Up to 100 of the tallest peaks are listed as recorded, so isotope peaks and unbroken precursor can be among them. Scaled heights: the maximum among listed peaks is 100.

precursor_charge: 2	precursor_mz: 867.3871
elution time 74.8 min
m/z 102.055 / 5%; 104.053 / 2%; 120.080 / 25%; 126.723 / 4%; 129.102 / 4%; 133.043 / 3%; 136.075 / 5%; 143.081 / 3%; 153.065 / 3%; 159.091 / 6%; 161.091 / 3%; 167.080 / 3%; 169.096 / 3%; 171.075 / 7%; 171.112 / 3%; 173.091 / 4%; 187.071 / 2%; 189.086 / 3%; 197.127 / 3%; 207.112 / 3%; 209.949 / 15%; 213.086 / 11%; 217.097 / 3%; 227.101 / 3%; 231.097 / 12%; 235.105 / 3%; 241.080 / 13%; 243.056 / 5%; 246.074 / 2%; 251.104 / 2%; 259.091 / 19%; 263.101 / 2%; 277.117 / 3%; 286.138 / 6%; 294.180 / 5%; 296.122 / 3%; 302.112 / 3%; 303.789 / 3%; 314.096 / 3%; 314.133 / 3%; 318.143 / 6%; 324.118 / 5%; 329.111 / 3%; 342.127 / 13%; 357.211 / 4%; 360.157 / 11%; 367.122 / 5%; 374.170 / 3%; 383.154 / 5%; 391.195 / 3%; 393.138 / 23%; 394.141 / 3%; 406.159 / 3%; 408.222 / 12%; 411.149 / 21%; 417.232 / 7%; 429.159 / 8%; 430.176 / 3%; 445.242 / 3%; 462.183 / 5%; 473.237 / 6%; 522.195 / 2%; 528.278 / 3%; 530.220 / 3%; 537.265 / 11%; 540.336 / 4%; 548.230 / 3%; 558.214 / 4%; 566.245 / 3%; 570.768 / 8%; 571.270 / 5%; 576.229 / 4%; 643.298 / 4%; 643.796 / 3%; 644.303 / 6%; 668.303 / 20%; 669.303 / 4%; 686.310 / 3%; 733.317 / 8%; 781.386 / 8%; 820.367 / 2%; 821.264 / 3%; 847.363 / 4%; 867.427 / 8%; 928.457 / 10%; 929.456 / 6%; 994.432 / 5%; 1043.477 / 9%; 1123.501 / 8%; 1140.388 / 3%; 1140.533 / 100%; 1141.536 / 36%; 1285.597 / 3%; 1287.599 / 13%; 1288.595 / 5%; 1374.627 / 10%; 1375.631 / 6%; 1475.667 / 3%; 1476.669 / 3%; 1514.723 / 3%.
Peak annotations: 294.18 y2 | 408.22 y3 | 537.27 y4 | 668.30 y5 | 781.39 y6 | 928.46 y7 | 1043.48 y8 | 1140.53 y9 | 570.77 y9^2 | 1287.60 y10 | 644.30 y10^2 | 1374.63 y11 | 1475.67 y12 | 259.09 b2 | 129.10 y1-H2O | 391.20 y3-NH3 | 1123.50 y9-NH3 | 241.08 b2-H2O | 342.13 b3-H2O | 429.16 b4-H2O | 576.23 b5-H2O | 102.06 a1 | 231.10 a2 | 161.09 int. TS-CO | 171.08 int. TS-H2O | 189.09 int. TS | 207.11 int. SF-CO | 213.09 int. PD | 217.10 int. SF-H2O | 235.11 int. SF | 263.10 int. DF | 374.17 int. IME | 473.24 int. PDFI | 522.20 int. MENF | 733.32 int. PDFIME | 104.05 immonium M | 120.08 immonium F | 571.27 y9^2+i | 669.30 y5+i | 929.46 y7+i | 1141.54 y9+i | 1288.60 y10+i | 1375.63 y11+i | 1476.67 y12+i
Candidate peptides:
#1 EETSFPDFIMENFK: secure, 99%
PTMs: none
Formula: C79H112N16O26S
Matched intensity: 64%
Protein: RNA helicase (LOC116288721, A0A6P8H4Y0)
Stretches of unproven order: F13-K14

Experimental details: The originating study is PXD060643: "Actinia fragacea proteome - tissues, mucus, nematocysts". Source organism: Actinia fragacea. Sample details: extract: SDT buffer protein extract, trypsin digest. Cleavage enzyme: trypsin. The fragmentation method was HCD, and the measurements were made on Q Exactive HF.